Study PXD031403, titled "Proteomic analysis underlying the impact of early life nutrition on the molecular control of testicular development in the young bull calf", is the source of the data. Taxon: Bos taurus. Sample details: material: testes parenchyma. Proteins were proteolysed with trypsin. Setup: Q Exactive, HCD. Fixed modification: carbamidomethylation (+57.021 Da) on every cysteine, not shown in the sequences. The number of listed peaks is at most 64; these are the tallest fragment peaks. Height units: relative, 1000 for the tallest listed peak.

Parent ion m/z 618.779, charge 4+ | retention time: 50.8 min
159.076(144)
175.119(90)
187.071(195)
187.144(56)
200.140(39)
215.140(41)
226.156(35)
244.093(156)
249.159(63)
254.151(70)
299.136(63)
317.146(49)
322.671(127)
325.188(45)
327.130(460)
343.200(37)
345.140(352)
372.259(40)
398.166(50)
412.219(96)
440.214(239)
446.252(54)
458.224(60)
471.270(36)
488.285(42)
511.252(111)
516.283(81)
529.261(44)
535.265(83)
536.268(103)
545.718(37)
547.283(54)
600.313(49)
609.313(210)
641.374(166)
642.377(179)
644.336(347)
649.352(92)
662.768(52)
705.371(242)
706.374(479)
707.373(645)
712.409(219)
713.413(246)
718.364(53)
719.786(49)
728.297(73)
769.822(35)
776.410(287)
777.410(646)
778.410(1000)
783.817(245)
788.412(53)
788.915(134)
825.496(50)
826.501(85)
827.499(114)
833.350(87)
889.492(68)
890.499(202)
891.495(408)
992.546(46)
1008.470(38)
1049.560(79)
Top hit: unidentified
Neutral mass: 2471.087 Da